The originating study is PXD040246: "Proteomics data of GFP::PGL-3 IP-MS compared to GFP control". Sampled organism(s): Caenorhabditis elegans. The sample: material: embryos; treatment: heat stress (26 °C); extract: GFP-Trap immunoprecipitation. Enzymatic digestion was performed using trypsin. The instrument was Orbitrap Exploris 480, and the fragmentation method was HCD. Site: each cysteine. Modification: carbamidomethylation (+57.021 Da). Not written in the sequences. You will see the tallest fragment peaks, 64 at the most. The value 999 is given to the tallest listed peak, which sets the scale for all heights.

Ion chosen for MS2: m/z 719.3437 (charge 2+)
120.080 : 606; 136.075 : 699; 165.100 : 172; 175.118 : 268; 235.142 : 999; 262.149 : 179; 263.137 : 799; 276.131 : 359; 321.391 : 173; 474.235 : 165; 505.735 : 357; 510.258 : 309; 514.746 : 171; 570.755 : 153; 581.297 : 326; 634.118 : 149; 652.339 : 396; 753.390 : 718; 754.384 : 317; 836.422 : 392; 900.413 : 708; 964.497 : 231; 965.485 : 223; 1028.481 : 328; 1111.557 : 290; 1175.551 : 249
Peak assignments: {"175.118": "y1+ +R", "262.149": "y2+ +S", "510.258": "y4+ +TF", "581.297": "y5+ +A", "652.339": "y6+ +A", "753.390": "y7+ +T", "900.413": "y8+ +M(ox)", "1028.481": "y9+ +Q", "514.746": "y9++", "1175.551": "y10+ +F", "263.137": "b2+ +VY", "836.422": "y8-CH4SO+", "505.735": "y9-H2O++", "1111.557": "y10-CH4SO+", "235.142": "a2+", "276.131": "internal FQ", "120.080": "imm F", "136.075": "imm Y"}
Possible identities:
1. VYFQM(ox)TAATFSR, 99%
Calculated mass: 1436.6758 Da
From protein: Zinc metalloproteinase nas-34 (hch-1, Q21059)
Protein positions: 400-411
Taxon: Caenorhabditis elegans
Measured neutral mass: 1436.673 Da
Order taken from the database: V1-Y2, T9-F10